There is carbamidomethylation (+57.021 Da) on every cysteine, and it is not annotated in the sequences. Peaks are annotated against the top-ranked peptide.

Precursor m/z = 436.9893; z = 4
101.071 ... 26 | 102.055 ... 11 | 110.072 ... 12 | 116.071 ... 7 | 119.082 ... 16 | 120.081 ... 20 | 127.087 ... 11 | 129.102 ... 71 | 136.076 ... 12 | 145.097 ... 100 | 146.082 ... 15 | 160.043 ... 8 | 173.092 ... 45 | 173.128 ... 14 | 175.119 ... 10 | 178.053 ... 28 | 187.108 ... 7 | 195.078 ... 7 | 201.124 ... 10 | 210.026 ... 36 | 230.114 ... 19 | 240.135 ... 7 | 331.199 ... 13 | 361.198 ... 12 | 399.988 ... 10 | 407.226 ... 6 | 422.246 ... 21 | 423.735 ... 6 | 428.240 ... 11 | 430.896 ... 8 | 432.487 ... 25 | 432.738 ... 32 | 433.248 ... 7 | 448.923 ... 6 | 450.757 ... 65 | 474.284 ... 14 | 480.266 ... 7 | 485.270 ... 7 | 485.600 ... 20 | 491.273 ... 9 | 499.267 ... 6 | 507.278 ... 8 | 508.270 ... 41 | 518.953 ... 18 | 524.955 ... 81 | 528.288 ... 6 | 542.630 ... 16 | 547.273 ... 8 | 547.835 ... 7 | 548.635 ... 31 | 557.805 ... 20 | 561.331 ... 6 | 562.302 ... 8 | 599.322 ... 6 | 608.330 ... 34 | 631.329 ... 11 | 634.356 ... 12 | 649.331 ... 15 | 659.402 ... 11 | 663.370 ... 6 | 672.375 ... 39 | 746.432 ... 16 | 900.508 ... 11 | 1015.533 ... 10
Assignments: 175.119 = y1 +R, 361.198 = y2 +W, 474.284 = y3 +L, 659.402 = y5 +GK, 746.432 = y6 +S, 422.246 = y7²⁺ +P, 900.508 = y8 +G, 450.757 = y8²⁺, 1015.533 = y9 +D, 508.270 = y9²⁺, 557.805 = y10²⁺ +V, 608.330 = y11²⁺ +T, 672.375 = y12²⁺ +K, 491.273 = y13³⁺ +Q, 524.955 = y14³⁺ +T, 548.635 = y15³⁺ +A, 173.092 = b2 +TA, 499.267 = y9-H2O²⁺, 599.322 = y11-H2O²⁺, 663.370 = y12-H2O²⁺, 145.097 = a2, 432.487 = precursor-H2O⁴⁺, 173.128 = internal-TV-CO, 201.124 = internal-TV, 230.114 = internal-TQ, 101.071 = imm(Q), 432.738 = precursor-H2O⁴⁺ M+1
Call: TATQKTVDGPSGKLWR
Confidence: very strong
Close rivals: nothing close
Molecular formula: C76H125N23O24
Calculated mass: 1743.9268 Da
Error: +0.8 ppm
Intensity explained: 60%
From protein: Glyceraldehyde-3-phosphate dehydrogenase (GAPDH, P04406)
Residues: 182-197
Neutral mass: 1743.928 Da
Order taken from the database: G12-K13

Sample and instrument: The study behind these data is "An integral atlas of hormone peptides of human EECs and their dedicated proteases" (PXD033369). The sample comes from Homo sapiens. Sample details: genotype: wild type. Was there a digestion step? No, the peptides were measured without protease treatment. Note that the instrument was Orbitrap Exploris 480.